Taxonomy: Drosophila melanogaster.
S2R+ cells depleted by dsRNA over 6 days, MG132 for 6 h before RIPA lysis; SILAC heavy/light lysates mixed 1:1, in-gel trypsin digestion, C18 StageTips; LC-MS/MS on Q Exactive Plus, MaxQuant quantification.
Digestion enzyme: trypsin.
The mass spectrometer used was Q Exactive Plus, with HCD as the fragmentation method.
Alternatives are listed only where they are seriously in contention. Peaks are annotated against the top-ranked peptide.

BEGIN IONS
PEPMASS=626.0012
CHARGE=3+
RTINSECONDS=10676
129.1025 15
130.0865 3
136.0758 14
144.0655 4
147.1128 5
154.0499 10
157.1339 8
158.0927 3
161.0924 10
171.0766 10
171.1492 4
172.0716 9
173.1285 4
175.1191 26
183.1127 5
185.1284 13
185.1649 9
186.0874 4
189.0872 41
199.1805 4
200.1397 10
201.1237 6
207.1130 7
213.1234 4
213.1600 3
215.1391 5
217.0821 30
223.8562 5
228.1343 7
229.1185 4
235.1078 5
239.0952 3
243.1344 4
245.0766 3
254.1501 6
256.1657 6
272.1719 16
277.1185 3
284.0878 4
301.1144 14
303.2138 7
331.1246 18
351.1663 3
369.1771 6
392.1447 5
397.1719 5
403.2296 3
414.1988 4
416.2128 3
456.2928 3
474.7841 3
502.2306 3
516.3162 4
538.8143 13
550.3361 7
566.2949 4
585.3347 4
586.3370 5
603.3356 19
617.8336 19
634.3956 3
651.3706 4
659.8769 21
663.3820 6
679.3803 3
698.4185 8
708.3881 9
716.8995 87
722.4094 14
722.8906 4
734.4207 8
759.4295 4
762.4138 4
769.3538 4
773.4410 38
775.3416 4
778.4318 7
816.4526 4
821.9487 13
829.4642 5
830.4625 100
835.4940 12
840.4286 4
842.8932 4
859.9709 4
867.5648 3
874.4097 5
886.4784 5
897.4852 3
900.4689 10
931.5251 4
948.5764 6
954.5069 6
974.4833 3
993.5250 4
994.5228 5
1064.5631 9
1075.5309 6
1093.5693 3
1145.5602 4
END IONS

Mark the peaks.
136.08 → imm Y
158.09 → y1-NH3
175.12 → y1
185.16 → int. LV-CO
189.09 → a2
200.14 → int. NI-CO
213.16 → int. LV
215.14 → int. LE-CO
217.08 → b2
228.13 → int. NI
243.13 → int. LE
331.12 → b3
474.78 → y7(2+)
538.81 → y8(2+)
550.34 → y4
603.34 → y9(2+)
651.37 → y10-NH3(2+)
659.88 → y10(2+)
679.38 → y5
708.39 → y11-NH3(2+)
716.90 → y11(2+)
773.44 → y12(2+)
821.95 → y13-NH3(2+)
830.46 → y13(2+)
886.48 → y14-NH3(2+)

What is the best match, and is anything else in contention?
SENINLEQRIEYLVR
Probability: 99%
Could also be: nothing close

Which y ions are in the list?
y1, y4, y5, y7, y8, y9, y10, y11, y12 and y13.